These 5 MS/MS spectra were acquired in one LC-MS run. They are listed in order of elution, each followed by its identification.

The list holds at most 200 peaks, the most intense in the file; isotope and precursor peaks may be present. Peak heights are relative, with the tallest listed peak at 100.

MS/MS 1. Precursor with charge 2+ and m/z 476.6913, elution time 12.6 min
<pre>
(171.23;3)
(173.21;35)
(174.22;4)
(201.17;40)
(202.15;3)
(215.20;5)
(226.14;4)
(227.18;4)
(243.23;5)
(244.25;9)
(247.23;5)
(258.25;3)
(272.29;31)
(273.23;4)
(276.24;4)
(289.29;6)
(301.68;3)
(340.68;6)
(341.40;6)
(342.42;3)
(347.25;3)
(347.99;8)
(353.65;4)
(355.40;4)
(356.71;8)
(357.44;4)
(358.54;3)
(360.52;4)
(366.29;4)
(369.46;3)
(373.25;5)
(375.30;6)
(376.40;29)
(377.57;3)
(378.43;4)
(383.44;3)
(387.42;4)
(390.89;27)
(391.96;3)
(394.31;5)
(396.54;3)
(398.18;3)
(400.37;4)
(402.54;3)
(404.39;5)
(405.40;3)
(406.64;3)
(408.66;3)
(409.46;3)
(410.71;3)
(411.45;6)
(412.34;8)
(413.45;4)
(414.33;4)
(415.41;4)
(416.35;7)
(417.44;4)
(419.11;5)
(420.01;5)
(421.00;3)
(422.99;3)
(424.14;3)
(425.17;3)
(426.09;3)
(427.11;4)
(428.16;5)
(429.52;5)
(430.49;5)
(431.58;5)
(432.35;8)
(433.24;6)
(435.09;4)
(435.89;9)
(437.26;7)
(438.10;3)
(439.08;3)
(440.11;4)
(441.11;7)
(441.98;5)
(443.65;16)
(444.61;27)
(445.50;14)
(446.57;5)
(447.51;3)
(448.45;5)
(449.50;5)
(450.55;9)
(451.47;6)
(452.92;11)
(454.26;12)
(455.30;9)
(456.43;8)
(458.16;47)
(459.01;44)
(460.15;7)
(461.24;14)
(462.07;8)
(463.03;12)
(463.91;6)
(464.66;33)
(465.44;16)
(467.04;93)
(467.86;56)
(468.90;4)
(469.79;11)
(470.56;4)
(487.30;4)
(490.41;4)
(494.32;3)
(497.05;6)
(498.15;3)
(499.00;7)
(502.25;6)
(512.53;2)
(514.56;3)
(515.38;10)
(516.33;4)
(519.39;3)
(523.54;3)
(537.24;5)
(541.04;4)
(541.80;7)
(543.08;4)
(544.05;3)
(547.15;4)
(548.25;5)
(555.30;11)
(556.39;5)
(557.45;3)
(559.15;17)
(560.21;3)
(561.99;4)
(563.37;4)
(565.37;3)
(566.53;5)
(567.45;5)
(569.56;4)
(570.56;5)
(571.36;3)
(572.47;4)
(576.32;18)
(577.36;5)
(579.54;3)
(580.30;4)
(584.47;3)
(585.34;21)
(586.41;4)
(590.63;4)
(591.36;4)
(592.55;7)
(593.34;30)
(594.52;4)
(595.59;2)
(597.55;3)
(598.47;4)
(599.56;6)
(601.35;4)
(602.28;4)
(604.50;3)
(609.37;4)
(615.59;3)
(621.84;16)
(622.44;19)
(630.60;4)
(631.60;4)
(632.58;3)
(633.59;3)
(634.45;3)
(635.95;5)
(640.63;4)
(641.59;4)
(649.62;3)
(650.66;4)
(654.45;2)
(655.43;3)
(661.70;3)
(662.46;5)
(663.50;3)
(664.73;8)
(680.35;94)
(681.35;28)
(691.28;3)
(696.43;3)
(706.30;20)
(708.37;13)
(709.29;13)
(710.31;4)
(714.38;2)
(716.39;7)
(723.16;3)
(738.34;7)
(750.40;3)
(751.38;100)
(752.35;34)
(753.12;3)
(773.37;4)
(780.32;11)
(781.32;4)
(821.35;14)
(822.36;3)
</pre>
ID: MDM[Oxidation]GEEPK, 0.90
Annotation:
706.30: y6
559.15: y5
821.35: y7
709.29: b6
244.25: y2
373.25: y3
710.31: b6 iso1
822.36: y7 iso1
560.21: y5 iso1

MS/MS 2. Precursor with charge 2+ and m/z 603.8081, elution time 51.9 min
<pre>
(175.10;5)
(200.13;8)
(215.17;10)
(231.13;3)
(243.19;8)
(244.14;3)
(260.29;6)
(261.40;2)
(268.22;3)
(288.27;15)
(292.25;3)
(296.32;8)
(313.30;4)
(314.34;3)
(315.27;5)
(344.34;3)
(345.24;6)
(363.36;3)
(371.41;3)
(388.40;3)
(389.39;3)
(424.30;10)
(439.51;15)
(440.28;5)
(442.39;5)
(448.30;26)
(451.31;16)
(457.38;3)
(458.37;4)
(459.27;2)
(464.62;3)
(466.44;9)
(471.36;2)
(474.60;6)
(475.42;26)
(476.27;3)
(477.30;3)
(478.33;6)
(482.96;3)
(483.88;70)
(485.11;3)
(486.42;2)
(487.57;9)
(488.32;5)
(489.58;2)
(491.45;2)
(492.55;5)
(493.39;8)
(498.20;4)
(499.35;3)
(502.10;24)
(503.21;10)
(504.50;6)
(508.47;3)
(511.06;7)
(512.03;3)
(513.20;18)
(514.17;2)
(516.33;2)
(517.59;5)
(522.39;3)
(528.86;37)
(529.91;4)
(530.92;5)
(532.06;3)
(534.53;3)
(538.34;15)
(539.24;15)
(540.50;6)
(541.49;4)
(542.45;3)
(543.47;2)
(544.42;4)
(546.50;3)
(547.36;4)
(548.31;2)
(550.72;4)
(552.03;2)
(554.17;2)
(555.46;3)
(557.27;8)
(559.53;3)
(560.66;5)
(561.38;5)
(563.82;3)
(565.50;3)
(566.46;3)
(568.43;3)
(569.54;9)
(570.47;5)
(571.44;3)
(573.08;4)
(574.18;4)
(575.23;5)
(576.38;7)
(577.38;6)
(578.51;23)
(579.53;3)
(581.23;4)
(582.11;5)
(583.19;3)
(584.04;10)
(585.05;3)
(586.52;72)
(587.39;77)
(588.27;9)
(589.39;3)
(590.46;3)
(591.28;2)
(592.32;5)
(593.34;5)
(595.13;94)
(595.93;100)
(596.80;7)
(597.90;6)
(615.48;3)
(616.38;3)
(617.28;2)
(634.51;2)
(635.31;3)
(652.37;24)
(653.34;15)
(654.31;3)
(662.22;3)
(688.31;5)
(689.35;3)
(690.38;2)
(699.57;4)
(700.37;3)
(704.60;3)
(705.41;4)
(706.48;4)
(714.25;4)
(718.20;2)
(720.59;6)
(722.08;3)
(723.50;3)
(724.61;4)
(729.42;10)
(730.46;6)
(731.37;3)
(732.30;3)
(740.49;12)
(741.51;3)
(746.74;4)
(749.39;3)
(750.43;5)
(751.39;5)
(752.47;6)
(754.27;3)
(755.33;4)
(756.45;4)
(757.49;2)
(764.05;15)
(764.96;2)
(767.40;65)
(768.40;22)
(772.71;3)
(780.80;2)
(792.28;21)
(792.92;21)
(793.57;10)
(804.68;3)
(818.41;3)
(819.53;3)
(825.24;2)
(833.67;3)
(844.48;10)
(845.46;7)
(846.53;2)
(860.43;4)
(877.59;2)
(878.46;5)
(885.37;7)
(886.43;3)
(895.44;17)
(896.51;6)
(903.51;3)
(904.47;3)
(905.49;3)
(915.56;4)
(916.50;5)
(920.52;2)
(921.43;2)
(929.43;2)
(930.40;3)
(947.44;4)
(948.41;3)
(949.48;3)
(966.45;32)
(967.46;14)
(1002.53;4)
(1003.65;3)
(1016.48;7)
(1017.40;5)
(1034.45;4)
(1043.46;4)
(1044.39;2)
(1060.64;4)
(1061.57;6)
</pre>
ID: FGSADNINQIK, 0.90
Annotation:
595.13: parent-H2O++
502.10: y4 or y9++
844.48: y7
729.42: y6
243.19: y2-NH3
845.46: y7 iso1
260.29: y2
592.32: b6
705.41: b7
947.44: b9
1002.53: y9

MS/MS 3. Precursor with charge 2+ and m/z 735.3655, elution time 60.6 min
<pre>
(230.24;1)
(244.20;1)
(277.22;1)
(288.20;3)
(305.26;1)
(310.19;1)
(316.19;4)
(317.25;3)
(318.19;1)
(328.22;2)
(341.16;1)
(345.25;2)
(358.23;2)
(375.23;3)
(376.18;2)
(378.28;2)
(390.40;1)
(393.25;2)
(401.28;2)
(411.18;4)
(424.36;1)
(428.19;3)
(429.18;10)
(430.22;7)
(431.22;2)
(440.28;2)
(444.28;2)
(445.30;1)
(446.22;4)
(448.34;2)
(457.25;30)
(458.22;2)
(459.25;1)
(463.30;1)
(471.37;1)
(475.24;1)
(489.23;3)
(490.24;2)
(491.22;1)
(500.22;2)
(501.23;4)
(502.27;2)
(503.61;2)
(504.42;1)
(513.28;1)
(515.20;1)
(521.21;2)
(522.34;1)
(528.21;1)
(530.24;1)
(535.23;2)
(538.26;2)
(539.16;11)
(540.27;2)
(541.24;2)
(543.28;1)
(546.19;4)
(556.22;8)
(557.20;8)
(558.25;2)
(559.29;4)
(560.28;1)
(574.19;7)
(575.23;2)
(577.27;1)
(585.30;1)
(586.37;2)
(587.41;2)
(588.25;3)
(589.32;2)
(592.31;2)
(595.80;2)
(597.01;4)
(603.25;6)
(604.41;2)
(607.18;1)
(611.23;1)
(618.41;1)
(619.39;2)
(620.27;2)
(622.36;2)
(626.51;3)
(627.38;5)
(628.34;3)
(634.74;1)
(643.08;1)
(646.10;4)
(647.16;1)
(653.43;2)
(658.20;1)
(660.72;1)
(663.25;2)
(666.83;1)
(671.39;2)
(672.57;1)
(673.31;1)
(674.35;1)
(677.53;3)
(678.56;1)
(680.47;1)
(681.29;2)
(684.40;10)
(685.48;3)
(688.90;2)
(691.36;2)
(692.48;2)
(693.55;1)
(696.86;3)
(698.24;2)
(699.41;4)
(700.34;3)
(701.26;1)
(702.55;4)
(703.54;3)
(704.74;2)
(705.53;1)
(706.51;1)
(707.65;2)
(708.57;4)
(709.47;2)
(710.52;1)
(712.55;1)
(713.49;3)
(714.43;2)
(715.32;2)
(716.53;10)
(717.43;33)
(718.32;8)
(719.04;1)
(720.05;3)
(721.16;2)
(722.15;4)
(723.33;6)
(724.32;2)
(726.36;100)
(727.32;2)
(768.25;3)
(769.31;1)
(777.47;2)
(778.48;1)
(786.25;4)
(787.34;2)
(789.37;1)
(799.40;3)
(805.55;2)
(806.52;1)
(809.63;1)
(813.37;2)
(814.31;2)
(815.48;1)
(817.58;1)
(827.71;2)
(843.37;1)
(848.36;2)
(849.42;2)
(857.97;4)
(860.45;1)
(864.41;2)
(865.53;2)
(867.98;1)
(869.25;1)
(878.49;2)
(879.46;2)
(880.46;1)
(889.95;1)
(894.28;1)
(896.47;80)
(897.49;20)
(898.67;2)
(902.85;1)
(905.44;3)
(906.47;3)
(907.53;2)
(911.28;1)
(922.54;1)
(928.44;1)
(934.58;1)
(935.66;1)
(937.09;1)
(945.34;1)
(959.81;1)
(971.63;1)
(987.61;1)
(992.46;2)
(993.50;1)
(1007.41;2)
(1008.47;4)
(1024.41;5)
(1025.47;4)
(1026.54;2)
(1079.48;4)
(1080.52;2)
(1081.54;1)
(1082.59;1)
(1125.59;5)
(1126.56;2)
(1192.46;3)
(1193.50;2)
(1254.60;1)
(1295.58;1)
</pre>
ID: QSETQPDGPELLR, 0.99
Annotation:
726.36: parent-H2O++
896.47: y8
897.49: y8 iso1
684.40: y6
429.18: b4-NH3
557.20: b5-NH3
556.22: b5-H2O
574.19: b5
627.38: y5
1125.59: y10
786.25: b7
446.22: b4
546.19: a5
768.25: b7-H2O
288.20: y2
799.40: y7
428.19: b4-H2O
685.48: y6 iso1
879.46: y8-NH3
558.25: b5-NH3 iso1
401.28: y3
1126.56: y10 iso1
575.23: b5 iso1
787.34: b7 iso1
880.46: y8-NH3 iso1

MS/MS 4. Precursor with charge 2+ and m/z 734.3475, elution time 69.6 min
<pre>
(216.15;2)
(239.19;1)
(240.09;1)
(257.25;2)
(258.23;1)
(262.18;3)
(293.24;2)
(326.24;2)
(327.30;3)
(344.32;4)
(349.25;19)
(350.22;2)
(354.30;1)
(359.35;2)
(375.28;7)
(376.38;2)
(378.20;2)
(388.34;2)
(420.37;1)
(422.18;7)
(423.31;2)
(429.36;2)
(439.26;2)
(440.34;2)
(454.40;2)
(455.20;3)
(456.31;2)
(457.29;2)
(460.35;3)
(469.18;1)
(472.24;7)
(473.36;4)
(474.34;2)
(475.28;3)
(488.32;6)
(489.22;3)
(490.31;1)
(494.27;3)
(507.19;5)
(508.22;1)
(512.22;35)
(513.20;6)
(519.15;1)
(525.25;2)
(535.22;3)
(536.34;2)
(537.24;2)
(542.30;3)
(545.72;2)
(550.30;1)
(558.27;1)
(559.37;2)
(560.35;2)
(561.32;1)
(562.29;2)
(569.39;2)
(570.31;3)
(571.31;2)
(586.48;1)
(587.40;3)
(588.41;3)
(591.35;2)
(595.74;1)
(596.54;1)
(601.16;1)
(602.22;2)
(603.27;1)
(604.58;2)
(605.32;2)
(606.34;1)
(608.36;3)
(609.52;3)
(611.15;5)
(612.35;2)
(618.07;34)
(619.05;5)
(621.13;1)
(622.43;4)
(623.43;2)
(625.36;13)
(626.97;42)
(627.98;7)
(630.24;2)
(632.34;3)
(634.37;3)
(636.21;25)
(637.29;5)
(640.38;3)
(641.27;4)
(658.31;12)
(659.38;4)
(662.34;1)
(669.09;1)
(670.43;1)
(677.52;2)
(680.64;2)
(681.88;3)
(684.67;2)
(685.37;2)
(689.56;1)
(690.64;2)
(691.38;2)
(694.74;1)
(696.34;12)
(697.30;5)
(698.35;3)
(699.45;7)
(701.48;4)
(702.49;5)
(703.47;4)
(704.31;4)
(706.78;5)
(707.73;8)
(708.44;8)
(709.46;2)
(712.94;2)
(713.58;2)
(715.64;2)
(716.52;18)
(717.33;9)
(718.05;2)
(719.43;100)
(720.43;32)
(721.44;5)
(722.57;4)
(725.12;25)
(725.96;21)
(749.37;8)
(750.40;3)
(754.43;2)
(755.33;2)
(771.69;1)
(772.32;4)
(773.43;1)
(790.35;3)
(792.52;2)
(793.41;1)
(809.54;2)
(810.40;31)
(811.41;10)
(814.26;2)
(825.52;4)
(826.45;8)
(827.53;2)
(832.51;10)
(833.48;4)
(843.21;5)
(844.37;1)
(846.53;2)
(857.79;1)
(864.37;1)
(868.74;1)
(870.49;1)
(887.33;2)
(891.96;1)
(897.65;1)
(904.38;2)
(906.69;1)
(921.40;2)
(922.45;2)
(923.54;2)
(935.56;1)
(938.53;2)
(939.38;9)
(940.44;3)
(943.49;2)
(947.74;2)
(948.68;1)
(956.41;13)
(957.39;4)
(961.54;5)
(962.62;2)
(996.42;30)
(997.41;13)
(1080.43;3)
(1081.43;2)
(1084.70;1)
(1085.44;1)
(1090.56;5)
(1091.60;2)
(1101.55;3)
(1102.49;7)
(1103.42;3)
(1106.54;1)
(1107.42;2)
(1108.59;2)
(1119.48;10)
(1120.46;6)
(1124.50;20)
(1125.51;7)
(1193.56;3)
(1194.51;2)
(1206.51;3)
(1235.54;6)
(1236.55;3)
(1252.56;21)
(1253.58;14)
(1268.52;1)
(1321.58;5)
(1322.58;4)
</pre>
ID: SQQQWNALYSDK, 0.99
Annotation:
626.97: y10++
512.22: y4
618.07: y10-H2O++
810.40: y7
996.42: y8
725.12: parent-H2O++
1252.56: y10
1124.50: y9
349.25: y3
1253.58: y10 iso1
625.36: y5
956.41: b8
997.41: y8 iso1
658.31: b5
696.34: y6
1119.48: b9
811.41: y7 iso1
939.38: b8-NH3
1102.49: b9-NH3
472.24: b4
1125.51: y9 iso1
1235.54: y10-NH3
1120.46: b9 iso1
513.20: y4 iso1
1321.58: b11
697.30: y6 iso1
641.27: b5-NH3
1322.58: b11 iso1
659.38: b5 iso1
957.39: b8 iso1
772.32: b6
1236.55: y10-NH3 iso1
262.18: y2
940.44: b8-NH3 iso1
1103.42: b9-NH3 iso1
1206.51: b10
1101.55: b9-H2O
455.20: b4-NH3
350.22: y3 iso1
938.53: b8-H2O
755.33: b6-NH3
216.15: b2
773.43: b6 iso1

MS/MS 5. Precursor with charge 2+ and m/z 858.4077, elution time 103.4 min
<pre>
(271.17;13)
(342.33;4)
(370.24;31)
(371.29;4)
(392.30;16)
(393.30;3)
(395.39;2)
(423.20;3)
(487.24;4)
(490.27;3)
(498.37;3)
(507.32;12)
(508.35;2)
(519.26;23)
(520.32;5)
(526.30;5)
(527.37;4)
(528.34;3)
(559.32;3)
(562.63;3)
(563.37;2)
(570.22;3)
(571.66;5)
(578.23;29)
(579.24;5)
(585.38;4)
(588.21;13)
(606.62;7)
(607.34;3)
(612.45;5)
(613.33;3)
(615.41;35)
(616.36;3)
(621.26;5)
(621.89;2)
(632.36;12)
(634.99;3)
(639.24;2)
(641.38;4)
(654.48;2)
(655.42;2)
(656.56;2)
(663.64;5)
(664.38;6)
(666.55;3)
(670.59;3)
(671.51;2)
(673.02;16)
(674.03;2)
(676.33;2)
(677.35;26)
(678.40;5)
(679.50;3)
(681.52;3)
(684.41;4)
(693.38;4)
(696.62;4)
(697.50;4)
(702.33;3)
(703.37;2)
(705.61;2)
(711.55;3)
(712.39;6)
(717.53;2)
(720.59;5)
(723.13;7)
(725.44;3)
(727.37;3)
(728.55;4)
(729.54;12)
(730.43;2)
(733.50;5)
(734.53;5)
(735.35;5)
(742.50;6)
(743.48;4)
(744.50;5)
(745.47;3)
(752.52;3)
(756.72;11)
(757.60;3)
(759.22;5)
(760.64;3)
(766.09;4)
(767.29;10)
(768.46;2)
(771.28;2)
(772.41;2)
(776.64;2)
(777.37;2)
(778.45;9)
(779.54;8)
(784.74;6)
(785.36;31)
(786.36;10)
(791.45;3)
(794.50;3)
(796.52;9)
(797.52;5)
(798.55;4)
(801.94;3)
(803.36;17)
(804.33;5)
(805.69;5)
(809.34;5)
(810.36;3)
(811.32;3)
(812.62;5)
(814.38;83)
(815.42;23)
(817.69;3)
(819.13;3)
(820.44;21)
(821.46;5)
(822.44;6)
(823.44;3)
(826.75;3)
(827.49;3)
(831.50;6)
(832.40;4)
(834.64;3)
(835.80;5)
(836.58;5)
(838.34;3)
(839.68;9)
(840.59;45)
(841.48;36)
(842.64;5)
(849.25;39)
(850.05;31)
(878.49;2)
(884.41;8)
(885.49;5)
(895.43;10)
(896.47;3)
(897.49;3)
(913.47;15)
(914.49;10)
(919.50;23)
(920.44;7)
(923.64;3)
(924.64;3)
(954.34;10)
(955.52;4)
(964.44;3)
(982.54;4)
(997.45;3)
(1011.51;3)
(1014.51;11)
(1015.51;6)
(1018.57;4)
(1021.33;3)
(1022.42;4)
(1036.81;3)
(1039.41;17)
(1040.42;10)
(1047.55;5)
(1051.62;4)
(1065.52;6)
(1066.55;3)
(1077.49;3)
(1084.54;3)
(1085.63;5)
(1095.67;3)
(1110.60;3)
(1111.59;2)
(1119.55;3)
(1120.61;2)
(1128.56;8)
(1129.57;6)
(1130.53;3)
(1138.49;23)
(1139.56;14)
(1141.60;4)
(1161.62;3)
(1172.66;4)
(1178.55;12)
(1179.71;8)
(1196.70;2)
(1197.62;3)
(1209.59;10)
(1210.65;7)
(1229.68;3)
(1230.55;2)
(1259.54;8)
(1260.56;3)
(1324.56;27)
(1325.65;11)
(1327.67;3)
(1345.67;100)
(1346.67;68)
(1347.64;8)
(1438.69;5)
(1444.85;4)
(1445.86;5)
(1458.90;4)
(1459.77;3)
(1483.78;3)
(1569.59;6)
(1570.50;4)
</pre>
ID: [Gln->pyro-Glu]-QFLDTNTVHVADNMK, 0.99
Annotation:
814.38: y7
849.25: parent-H2O++
615.41: y11++
785.36: b7-H2O or b14++
578.23: y5
1324.56: b12
677.35: y6
815.42: y7 iso1
1138.49: b10
803.36: b7
1039.41: b9
392.30: y3
673.02: y12++
913.47: y8
1139.56: b10 iso1
588.21: b5
729.54: y13++
507.32: y4
1014.51: y9
1325.65: b12 iso1
1040.42: b9 iso1
1209.59: b11
914.49: y8 iso1
895.43: y8-H2O
884.41: b8-H2O
1128.56: y10
1210.65: b11 iso1
1015.51: y9 iso1
1129.57: y10 iso1
579.24: y5 iso1
678.40: y6 iso1
804.33: b7 iso1
1438.69: b13
885.49: b8-H2O iso1
1022.42: b9-NH3
487.24: b4
1229.68: y11
702.33: b6
393.30: y3 iso1
570.22: b5-H2O
997.45: y9-NH3
1230.55: y11 iso1
508.35: y4 iso1

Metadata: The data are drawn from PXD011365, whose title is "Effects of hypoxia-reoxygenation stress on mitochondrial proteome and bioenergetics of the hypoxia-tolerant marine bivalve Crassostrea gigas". Taxonomy: Magallana gigas. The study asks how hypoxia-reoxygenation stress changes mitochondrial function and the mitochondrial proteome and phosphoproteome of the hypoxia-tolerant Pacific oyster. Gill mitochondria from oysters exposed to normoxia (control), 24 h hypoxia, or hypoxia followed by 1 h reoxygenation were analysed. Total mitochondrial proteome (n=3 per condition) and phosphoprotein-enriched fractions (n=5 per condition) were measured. The sample: material: gill mitochondria; extract: phosphoprotein-enriched mitochondrial proteins. The proteins had been digested by trypsin. Fragmentation by CID. Low-resolution MS/MS; allow 0.5 m/z on fragment masses.